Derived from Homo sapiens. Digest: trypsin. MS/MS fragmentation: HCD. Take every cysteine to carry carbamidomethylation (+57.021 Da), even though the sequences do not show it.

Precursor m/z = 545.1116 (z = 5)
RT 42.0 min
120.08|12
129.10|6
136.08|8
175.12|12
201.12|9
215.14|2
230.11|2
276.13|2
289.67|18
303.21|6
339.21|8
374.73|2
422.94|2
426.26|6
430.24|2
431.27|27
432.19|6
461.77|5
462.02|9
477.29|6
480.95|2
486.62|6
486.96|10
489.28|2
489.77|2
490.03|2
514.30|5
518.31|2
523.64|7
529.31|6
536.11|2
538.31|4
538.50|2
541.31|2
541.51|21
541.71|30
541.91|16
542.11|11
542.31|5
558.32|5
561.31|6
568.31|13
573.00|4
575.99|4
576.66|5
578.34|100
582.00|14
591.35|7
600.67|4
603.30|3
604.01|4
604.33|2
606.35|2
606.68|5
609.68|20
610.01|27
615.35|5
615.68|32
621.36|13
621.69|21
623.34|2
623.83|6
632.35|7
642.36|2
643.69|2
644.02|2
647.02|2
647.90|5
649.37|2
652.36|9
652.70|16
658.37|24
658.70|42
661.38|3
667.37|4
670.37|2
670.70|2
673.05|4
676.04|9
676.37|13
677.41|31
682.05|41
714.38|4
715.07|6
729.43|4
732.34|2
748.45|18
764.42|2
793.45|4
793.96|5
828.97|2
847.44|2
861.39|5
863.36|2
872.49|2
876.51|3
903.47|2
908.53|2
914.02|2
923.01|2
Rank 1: RLEREQKLKLYQSATQAVFQKR with an M+1 precursor
Confidence in the match: 90%
PTMs: none
Explained intensity: 67%
Protein's organism: Homo sapiens
Observed mass: 2720.522 Da (M+1 peak)
Annotated peaks: 175.12 is y_1, 303.21 is y_2, 431.27 is y_3, 578.34 is y_4, 289.67 is y_4++, 677.41 is y_5, 339.21 is y_5++, 748.45 is y_6, 374.73 is y_6++, 489.28 is y_8++, 568.31 is y_10++, 632.35 is y_11++, 591.35 is b_9++, 647.90 is b_10++, 729.43 is b_11++, 486.62 is b_11+++, 793.45 is b_12++, 529.31 is b_12+++, 558.32 is b_13+++, 872.49 is b_14++, 582.00 is b_14+++, 923.01 is b_15++, 615.68 is b_15+++, 658.37 is b_16+++, 682.05 is b_17+++, 715.07 is b_18+++, 561.31 is y_4-NH3, 430.24 is y_7-NH3++, 623.34 is y_11-H2O++, 623.83 is y_11-NH3++, 538.31 is b_4-NH3, 461.77 is b_7-H2O++, 518.31 is b_8-H2O++, 914.02 is b_15-H2O++, 541.31 is precursor-H2O^5, 541.51 is precursor-NH3^5, 230.11 is internal TQ, 276.13 is internal FQ, 120.08 is F immonium, 136.08 is Y immonium, 486.96 is b_11+++ isotope, 541.71 is precursor-NH3^5 isotope, 541.91 is precursor-NH3^5 2nd isotope, 542.11 is precursor-NH3^5 3rd isotope, 658.70 is b_16+++ isotope, 793.96 is b_12++ isotope